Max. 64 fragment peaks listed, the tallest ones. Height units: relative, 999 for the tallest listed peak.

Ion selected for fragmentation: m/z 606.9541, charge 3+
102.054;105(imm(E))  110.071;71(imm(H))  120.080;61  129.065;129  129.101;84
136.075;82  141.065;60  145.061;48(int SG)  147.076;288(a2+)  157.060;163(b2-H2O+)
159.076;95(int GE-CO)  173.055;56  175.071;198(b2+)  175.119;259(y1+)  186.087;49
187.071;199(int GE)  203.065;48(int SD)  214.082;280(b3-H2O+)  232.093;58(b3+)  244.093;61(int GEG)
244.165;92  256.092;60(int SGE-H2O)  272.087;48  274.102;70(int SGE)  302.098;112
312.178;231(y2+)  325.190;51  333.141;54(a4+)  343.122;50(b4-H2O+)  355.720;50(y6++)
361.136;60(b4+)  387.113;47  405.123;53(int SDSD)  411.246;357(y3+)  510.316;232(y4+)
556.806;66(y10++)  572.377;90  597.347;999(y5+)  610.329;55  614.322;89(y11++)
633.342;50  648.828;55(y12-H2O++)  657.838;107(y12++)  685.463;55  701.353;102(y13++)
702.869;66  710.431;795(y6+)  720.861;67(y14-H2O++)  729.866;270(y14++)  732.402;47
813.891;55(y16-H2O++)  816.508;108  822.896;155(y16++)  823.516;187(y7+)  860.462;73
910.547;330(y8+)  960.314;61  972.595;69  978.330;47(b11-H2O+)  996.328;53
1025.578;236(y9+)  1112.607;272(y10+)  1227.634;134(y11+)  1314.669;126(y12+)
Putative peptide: SSGEGSSDSDSLLSVVHR
Estimated confidence: 0.99
Monoisotopic mass: 1817.8391 Da
Precursor mass error: +0.7 ppm
Bonds covered: 16 of 17
Source protein: Perforin-like protein PLP1 (PLP1, S8F8Y9)
Position in protein: 236-253
Organism: Toxoplasma gondii
Stretches of unproven order: none
Apparently also in the isolation window: DGEIANSC[Carbamidomethyl]GVMITVKPK/3 at m/z 606.98, with b2+ (173.055) | y2+ (244.165) | b3+ (302.098) | y5+ (572.377) | y6+ (685.463) | y9+ (972.595)

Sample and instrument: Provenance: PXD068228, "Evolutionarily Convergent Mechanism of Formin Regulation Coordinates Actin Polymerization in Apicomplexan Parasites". The material is from Toxoplasma gondii ME49. The sample: strain: ME49; extract: in-gel tryptic digest. Proteins were proteolysed with trypsin. Analysis was carried out on Orbitrap Eclipse.